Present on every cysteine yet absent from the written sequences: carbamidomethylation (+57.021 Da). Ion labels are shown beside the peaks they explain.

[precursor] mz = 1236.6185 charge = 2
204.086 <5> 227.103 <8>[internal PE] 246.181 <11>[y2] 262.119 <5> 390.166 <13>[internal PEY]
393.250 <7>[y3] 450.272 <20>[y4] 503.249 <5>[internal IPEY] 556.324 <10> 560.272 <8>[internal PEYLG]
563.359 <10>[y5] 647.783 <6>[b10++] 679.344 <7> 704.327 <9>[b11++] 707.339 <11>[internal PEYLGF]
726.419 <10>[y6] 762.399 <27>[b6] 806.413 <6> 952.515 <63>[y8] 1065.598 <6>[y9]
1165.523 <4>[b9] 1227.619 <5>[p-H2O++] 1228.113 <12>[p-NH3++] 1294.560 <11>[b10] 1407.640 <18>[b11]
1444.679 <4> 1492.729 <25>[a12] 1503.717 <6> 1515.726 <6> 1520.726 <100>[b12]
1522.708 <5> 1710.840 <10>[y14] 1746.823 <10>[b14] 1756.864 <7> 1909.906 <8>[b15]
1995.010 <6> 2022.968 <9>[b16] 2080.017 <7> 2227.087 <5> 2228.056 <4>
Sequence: RVFIMDNCEELIPEYLGFVK
Est. probability: 0.99
Runners-up: -
Modifications: only the fixed ones; Molecular formula: C113H174N26O32S2; Error: -0.2 ppm; Bonds covered: 10 of 19; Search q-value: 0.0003; Precursor neutral mass: 2471.222 Da; Order taken from the database: R1-D6, N7-E9, P13-E14, V19-K20

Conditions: The digest was prepared with trypsin. Analysis was carried out on Q Exactive HF.